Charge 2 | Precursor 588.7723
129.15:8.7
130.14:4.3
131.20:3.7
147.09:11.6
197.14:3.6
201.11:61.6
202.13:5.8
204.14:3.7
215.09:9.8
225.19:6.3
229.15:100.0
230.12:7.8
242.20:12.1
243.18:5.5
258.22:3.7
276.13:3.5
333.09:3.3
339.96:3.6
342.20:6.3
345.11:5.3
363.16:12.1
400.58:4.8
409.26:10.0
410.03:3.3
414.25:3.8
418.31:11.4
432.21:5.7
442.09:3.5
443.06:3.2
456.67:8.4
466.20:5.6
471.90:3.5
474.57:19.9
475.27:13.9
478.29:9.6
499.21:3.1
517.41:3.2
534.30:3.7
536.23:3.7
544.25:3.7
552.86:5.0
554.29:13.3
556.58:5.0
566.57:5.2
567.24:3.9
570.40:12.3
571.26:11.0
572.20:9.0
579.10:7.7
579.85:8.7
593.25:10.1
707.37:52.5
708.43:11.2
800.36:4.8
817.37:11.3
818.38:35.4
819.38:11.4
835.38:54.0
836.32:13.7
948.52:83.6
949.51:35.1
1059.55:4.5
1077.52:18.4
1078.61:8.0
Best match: VEIQNDDSEK
Chance of being right: 0.99
Modified residues: none
Elemental formula: C47H77N13O22
Calculated monoisotopic mass: 1175.5306 Da
Precursor error: -0.5 ppm
Explained intensity: 71%
Cleavages seen: 9 of 9
Protein's organism: Ruminiclostridium cellulolyticum
Precursor neutral mass: 1175.530 Da
Labelled peaks: y1 (147.09), y2 (276.13), y3 (363.16), y4 (478.29), y5 (593.25), y6 (707.37), y7 (835.38), y7^2+ (418.31), y8 (948.52), y9 (1077.52), b2 (229.15), b3 (342.20), y1-18 (129.15), y2-18 (258.22), y7-18 (817.37), y7-17 (818.38), y7-18^2+ (409.26), y9-18 (1059.55), b5-17 (567.24), a2 (201.11), precursor-18^2+ (579.85), y6 M+1 (708.43), y7-17 M+1 (819.38), y7 M+1 (836.32), y8 M+1 (949.51), y9 M+1 (1078.61)

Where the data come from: Experimental condition: organism: Ruminiclostridium cellulolyticum + Desulfovibrio vulgaris + Methanospirillum hungatei + Methanosaeta concilii; strain: H10 + Hildenborough + JF-1 + GP6; material: cells (quad-culture cell pellet); medium: modified VM medium with 10 g/L cellulose. Proteolytic enzyme: trypsin. Instrument = LTQ Orbitrap Elite; fragmentation = HCD. Fragment tolerance: 0.5 m/z.